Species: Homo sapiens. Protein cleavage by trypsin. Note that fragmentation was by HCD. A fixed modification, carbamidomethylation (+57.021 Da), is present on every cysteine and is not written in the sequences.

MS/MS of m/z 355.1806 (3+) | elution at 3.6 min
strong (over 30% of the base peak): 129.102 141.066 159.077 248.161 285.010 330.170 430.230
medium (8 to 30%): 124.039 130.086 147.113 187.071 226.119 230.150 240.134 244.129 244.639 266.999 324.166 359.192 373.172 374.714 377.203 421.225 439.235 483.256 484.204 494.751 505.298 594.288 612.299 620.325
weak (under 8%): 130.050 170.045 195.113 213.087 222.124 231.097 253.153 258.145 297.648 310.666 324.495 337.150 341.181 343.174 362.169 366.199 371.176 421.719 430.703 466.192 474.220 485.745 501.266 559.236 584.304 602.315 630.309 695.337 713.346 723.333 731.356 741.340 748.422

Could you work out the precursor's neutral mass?
The calculation (m/z − 1.00728) × 3 returns 1062.520 Da.

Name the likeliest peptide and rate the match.
GEEKDKETK (confident)

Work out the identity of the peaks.
129.10 [y1-H2O], 159.08 [a2], 430.23 [y7-H2O++], 248.16 [y2], 620.33 [y5], 359.19 [y3-H2O], 147.11 [y1], 187.07 [b2], 240.13 [internal-EK-H2O], 130.09 [y1-NH3], 494.75 [y8-H2O++], 377.20 [y3], 439.24 [y7++], 505.30 [y4], 374.71 [y6++], 373.17 [internal-EKD], 244.13 [internal-KD], 230.15 [y2-H2O], 244.64 [y4-NH3++], 602.32 [y5-H2O], 366.20 [y6-NH3++], 501.27 [internal-EKDK], 231.10 [internal-ET], 310.67 [y5++], 559.24 [b5], 474.22 [internal-DKET], 258.15 [internal-EK], 213.09 [internal-ET-H2O], 748.42 [y6], 253.15 [y4++]

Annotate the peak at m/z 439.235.
What appears at m/z 439.235 is y7++, namely the last 7 residues (EKDKETK), charge 2+.

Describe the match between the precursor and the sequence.
Since the calculated m/z is 355.1804, the error works out to +0.6 ppm.

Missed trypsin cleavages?
2 missed, following K4 and K6.